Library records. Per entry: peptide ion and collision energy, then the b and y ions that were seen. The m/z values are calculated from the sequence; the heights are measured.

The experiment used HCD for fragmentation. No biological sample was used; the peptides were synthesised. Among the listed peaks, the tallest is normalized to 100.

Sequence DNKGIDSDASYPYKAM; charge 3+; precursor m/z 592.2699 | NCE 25
150.058 6 y(1)
221.095 2 y(2)
230.077 1 b(2)
305.157 38 y(5)^2
322.156 1 b(6)^2
349.190 10 y(3)
358.172 1 b(3)
386.689 11 y(6)^2
415.194 1 b(4)
423.185 7 b(8)^2
430.205 1 y(7)^2
458.704 5 b(9)^2
502.220 6 b(10)^2
512.254 6 y(4)
528.278 6 b(5)
583.752 2 b(11)^2
609.307 100 y(5)
643.305 5 b(6)
730.337 3 b(7)
772.370 13 y(6)
773.366 6 y(14)^2
813.376 5 b(15)^2
845.364 11 b(8)
859.402 8 y(7)
916.401 8 b(9)
930.439 1 y(8)
1003.433 16 b(10)
1045.466 1 y(9)
1166.496 5 b(11)

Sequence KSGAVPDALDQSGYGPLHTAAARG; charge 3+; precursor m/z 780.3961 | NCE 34
216.134 16 b(2)
232.140 10 y(2)
273.156 5 b(3)
303.178 19 y(3)
342.183 33 y(7)^2
344.193 23 b(4)
374.215 30 y(4)
443.261 85 b(5)
445.252 52 y(5)
447.251 19 y(9)^2
475.762 30 y(10)^2
540.314 4 b(6)
546.299 99 y(6)
557.294 14 y(11)^2
585.804 10 y(12)^2
629.320 16 y(13)^2
655.341 17 b(7)
683.358 83 y(7)
693.350 12 y(14)^2
726.378 24 b(8)
750.863 10 y(15)^2
796.442 18 y(8)
807.405 6 y(16)^2
839.462 14 b(9)
842.924 14 y(17)^2
893.495 67 y(9)
900.437 6 y(18)^2
948.964 52 y(19)^2
950.517 100 y(10)
954.489 13 b(10)
998.498 7 y(20)^2
1113.580 24 y(11)
1170.601 43 y(12)
1226.601 6 b(13)
1257.633 35 y(13)
1385.692 11 y(14)
1500.719 6 y(15)

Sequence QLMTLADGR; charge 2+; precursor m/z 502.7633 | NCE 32
175.119 18 y(1)
232.140 100 y(2)
242.150 23 b(2)
316.672 2 y(6)^2
347.167 41 y(3)
373.190 13 b(3)
382.192 1 y(7)^2
418.204 74 y(4)
438.734 2 y(8)^2
474.238 13 b(4)
531.289 47 y(5)
632.336 71 y(6)
763.377 91 y(7)
830.408 1 b(8)
876.461 9 y(8)

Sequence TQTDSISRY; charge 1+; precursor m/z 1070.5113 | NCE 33
230.114 13 b(2)
338.182 5 y(2)
446.188 6 b(4)
533.220 7 b(5)
625.330 100 y(5)
740.357 5 y(6)
889.437 16 b(8)

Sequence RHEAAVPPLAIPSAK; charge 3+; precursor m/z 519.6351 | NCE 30
147.113 3 y(1)
212.109 1 b(3)^2
218.150 1 y(2)
247.627 7 b(4)^2
283.146 11 b(5)^2
294.167 1 b(2)
305.182 1 y(3)
332.680 5 b(6)^2
350.224 1 y(7)^2
381.206 5 b(7)^2
398.750 21 y(8)^2
402.235 22 y(4)
423.210 1 b(3)
429.733 1 b(8)^2
447.276 100 y(9)^2
494.247 4 b(4)
515.319 3 y(5)
565.284 35 b(5)
586.356 9 y(6)
664.353 78 b(6)
699.440 7 y(7)
796.493 30 y(8)
893.545 15 y(9)
1042.579 1 b(10)

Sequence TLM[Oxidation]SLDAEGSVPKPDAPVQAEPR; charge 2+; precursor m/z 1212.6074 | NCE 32
175.119 8 y(1)
215.139 2 b(2)
272.172 25 y(2)
362.174 4 b(3)
449.206 5 b(4)
600.310 6 y(5)
652.852 4 y(12)^2
677.317 4 b(6)
774.412 6 y(15)^2
796.431 15 y(7)
838.934 4 y(16)^2
867.468 43 y(8)
874.452 17 y(17)^2
877.397 6 b(8)
931.966 5 y(18)^2
1021.451 5 b(10)
1032.024 3 y(20)^2
1079.548 40 y(10)
1105.542 4 y(21)^2
1120.519 4 b(11)
1304.696 100 y(12)
1403.764 7 y(13)
1490.796 4 y(14)
1557.746 4 b(15)
1676.860 3 y(16)
1862.924 4 y(18)

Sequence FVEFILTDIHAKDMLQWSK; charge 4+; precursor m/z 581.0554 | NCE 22
147.113 3 y(1)
247.144 56 b(2)
376.187 14 b(3)
452.908 13 y(11)^3
523.255 10 b(4)
524.933 7 y(13)^3
562.628 40 y(14)^3
600.322 25 y(15)^3
622.316 3 y(10)^2
636.339 6 b(5)
643.843 5 b(11)^2
649.345 45 y(16)^3
661.367 4 y(5)
678.858 7 y(11)^2
692.359 100 y(17)^3
725.382 16 y(18)^3
725.703 13 b(18)^3
736.372 17 y(12)^2
786.896 62 y(13)^2
843.438 65 y(14)^2
899.980 30 y(15)^2
973.514 6 y(16)^2

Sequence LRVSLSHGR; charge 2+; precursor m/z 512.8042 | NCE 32
175.119 48 y(1)
232.140 10 y(2)
270.192 18 b(2)
328.677 4 y(6)^2
369.199 11 y(3)
378.212 9 y(7)^2
397.238 12 b(7)^2
425.748 17 b(8)^2
456.231 19 y(4)
569.315 13 y(5)
656.347 43 y(6)
755.416 100 y(7)
793.468 11 b(7)
850.489 25 b(8)

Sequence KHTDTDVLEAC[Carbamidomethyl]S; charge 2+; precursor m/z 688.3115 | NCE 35
106.050 5 y(1)
266.081 100 y(2)
266.161 16 b(2)
337.118 14 y(3)
349.659 7 b(6)^2
367.209 5 b(3)
399.193 15 b(7)^2
455.735 16 b(8)^2
466.160 2 y(4)
482.236 7 b(4)
520.256 24 b(9)^2
555.775 6 b(10)^2
579.244 2 y(5)
583.283 4 b(5)
635.790 1 b(11)^2
698.310 21 b(6)
797.379 46 b(7)
910.463 29 b(8)
1039.505 22 b(9)
1110.543 26 b(10)

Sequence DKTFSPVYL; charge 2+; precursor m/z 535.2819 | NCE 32
132.102 39 y(1)
244.129 9 b(2)
290.142 1 b(5)^2
295.165 100 y(2)
338.669 10 b(6)^2
345.177 7 b(3)
388.203 1 b(7)^2
394.234 1 y(3)
491.286 7 y(4)
492.245 11 b(4)
578.318 2 y(5)
579.277 27 b(5)
676.330 6 b(6)
775.398 48 b(7)
938.462 7 b(8)

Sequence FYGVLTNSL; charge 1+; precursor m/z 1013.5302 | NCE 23
368.160 33 b(3)
434.225 32 y(4)
467.229 29 b(4)
547.309 100 y(5)
580.313 67 b(5)
681.361 45 b(6)
703.398 30 y(7)
795.404 50 b(7)
882.436 69 b(8)

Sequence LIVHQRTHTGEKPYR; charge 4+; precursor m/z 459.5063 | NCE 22
175.119 1 y(1)
218.121 2 y(3)^2
227.175 8 b(2)
282.169 1 y(4)^2
326.244 1 b(3)
338.182 1 y(2)
374.235 1 b(6)^2
375.201 1 y(6)^2
415.555 1 y(10)^3
424.898 1 b(11)^3
425.725 1 y(7)^2
435.235 5 y(3)
458.241 4 y(11)^3
463.303 1 b(4)
467.597 4 b(12)^3
493.288 1 b(8)^2
494.254 1 y(8)^2
499.948 1 b(13)^3
503.927 15 y(12)^3
536.950 100 y(13)^3
544.778 1 y(9)^2
554.302 1 b(14)^3
563.330 1 y(4)
574.645 20 y(14)^3
622.828 1 y(10)^2
636.844 2 b(11)^2
686.858 1 y(11)^2
700.891 2 b(12)^2
749.394 1 y(6)
755.387 1 y(12)^2

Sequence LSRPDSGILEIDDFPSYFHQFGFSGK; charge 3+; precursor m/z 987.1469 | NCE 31
147.113 13 y(1)
201.123 5 b(2)
204.134 21 y(2)
291.166 31 y(3)
357.224 14 b(3)
413.725 7 b(8)^2
438.235 9 y(4)
454.225 15 y(8)^2
470.267 10 b(9)^2
495.256 25 y(5)
527.759 5 y(9)^2
534.788 18 b(10)^2
569.304 33 b(5)
609.291 5 y(10)^2
642.325 29 y(6)
652.807 8 y(11)^2
701.333 61 y(12)^2
706.357 10 b(13)^2
713.358 21 b(7)
770.383 27 y(7)
774.867 23 y(13)^2
826.442 81 b(8)
907.442 45 y(8)
939.526 45 b(9)
1054.510 29 y(9)
1068.568 83 b(10)
1159.558 7 b(20)^2
1181.652 9 b(11)
1217.574 13 y(10)
1261.603 7 b(22)^2
1296.679 21 b(12)
1304.606 22 y(11)
1335.137 5 b(23)^2
1401.659 77 y(12)
1411.706 100 b(13)
1558.775 26 b(14)
1663.754 4 y(14)
1778.781 6 y(15)

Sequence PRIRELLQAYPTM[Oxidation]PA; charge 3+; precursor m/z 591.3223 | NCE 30
187.108 100 y(2)
334.143 3 y(3)
503.811 2 b(8)^2
539.330 14 b(9)^2
620.862 40 b(10)^2
669.388 3 b(11)^2
719.912 27 b(12)^2
793.430 77 b(13)^2
1240.716 1 b(10)